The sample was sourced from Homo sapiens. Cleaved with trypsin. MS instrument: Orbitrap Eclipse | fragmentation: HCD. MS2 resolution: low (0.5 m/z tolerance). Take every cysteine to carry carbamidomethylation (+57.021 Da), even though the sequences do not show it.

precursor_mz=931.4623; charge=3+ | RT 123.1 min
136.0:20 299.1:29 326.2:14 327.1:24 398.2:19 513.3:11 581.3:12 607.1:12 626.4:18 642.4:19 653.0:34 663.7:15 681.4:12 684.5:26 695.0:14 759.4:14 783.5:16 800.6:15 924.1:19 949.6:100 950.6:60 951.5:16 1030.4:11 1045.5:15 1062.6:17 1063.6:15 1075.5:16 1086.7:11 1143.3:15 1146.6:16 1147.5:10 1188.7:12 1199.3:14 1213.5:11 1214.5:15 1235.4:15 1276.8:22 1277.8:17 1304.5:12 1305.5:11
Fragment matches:
136.0	Y immonium
513.3	b4
626.4	y5
642.4	b5
653.0	b11^2
800.6	b14-18^2
949.6	y8
950.6	y8 isotope
1030.4	b9
1062.6	y9
1276.8	y11
1277.8	y11 isotope
1304.5	b11
1305.5	b11 isotope
ID: HDFIETN[Deamidated]GDNCLVTLLPLLNMAYK (fair, 80%) or none of these (speculative, 20%)
Precursor neutral mass: 2791.365 Da